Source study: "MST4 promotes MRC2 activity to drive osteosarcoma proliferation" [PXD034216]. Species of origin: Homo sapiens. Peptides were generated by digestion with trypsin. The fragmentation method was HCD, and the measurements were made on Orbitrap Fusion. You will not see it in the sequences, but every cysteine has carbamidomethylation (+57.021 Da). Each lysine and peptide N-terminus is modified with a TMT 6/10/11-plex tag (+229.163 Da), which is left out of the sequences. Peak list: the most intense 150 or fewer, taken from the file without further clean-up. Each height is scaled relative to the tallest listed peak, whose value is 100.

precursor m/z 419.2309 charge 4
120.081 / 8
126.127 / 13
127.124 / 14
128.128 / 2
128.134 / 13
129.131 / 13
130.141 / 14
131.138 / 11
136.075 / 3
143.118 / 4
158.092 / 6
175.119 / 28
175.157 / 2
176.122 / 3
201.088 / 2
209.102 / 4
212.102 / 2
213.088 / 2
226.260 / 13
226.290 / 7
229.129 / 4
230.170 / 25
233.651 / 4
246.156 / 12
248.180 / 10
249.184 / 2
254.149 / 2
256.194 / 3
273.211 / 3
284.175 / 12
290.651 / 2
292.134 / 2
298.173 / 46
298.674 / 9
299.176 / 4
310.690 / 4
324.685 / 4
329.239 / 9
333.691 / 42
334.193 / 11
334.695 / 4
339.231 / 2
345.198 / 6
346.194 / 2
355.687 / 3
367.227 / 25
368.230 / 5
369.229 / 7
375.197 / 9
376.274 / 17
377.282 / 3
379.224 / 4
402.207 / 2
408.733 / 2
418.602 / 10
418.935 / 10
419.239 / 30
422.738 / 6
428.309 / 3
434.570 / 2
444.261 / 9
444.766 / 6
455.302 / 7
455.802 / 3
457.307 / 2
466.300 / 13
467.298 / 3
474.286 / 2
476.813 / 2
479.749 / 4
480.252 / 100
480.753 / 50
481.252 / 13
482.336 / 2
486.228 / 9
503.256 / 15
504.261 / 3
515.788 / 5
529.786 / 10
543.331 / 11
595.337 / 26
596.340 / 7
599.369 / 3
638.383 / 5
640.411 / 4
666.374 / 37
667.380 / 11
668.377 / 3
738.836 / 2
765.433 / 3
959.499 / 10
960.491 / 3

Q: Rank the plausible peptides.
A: RLEESDVLQEAR - firm, 99%

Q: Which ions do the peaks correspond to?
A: 126.127 is reporter ion; 127.124 is reporter ion; 128.128 is reporter ion; 128.134 is reporter ion; 129.131 is reporter ion; 130.141 is reporter ion; 131.138 is reporter ion; 158.092 is y1-NH3; 175.119 is y1; 176.122 is y1 isotope; 229.129 is y2-NH3; 230.170 is tag ion; 246.156 is y2; 375.197 is y3; 379.224 is b4 2+; 422.738 is b5 2+; 480.252 is b6 2+; 480.753 is b6 2+ isotope; 481.252 is b6 2+ 2nd isotope; 486.228 is y4-NH3; 503.256 is y4; 504.261 is y4 isotope; 529.786 is b7 2+; 959.499 is b6

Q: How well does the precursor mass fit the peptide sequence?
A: The theoretical m/z is 419.2310, which gives an error of -0.1 ppm.

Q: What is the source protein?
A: Mitochondrial import inner membrane translocase subunit TIM44 (TIMM44, O43615), residues 90 to 101.